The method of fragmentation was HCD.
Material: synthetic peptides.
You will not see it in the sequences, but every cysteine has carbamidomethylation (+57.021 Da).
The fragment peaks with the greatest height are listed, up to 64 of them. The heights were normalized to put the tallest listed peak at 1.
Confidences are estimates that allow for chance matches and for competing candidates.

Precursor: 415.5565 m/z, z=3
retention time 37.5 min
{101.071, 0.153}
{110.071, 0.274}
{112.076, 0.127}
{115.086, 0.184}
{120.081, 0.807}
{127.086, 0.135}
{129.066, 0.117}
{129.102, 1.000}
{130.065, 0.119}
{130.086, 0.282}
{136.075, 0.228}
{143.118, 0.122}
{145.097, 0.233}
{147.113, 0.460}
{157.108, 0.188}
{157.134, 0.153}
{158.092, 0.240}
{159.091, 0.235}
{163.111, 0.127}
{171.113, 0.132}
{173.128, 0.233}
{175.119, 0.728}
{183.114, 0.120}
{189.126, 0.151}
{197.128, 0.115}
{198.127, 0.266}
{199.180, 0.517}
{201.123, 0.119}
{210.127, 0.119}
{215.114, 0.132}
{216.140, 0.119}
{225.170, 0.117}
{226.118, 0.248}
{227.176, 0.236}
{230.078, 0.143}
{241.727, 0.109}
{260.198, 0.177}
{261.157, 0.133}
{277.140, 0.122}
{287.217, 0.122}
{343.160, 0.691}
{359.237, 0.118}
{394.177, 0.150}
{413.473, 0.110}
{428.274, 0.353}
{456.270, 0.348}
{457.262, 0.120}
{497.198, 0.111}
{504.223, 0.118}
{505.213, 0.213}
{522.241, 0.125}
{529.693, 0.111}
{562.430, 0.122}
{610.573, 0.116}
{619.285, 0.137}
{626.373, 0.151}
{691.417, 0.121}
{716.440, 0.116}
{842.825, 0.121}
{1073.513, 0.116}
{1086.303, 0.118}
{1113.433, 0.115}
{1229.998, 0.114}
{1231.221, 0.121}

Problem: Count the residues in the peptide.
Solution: Number of residues: 10.

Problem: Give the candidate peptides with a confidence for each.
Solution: RLWLGPQCSK - 99%

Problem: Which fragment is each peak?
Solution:
- imm Q, 101.071
- b2-NH3²⁺, 127.086
- y1-H2O, 129.102
- y1-NH3, 130.086
- y1, 147.113
- imm W, 159.091
- y3, 394.177
- a3, 428.274
- b3, 456.270
- y4-H2O, 504.223
- y4-NH3, 505.213
- y4, 522.241
- y5, 619.285
- b5, 626.373

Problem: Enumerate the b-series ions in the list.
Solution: b3 and b5.